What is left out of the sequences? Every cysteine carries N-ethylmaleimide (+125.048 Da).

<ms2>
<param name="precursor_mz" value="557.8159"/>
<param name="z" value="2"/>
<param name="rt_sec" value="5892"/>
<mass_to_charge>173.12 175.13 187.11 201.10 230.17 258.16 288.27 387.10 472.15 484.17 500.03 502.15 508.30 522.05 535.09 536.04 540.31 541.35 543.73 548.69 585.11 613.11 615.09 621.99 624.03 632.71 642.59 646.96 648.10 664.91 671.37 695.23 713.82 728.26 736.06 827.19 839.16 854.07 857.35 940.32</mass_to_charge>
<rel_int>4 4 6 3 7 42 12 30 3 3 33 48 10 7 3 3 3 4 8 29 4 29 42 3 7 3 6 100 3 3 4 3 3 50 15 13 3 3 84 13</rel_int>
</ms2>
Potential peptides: {"AWELIDVIR": "firm, 99%"}
Modifications: none | Chemical formula: C52H83N13O14 | Precursor error: -0.9 ppm | Cleavages seen: 7 of 8 | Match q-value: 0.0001 | Observed mass: 1113.617 Da | Stretches of unproven order: D6-V7
Fragment annotation:
175.13,y1
288.27,y2
502.15,y4
615.09,y5
728.26,y6
857.35,y7
522.05,y8++
258.16,b2
500.03,b4
613.11,b5
827.19,b7
940.32,b8
484.17,y4-H2O
472.15,a4
585.11,a5
387.10,y3 or b3
548.69,prec-H2O++

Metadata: Protease used: trypsin. MS2 spectra: CID, acquired on Orbitrap Fusion Lumos. MS2 resolution: low (0.5 m/z tolerance).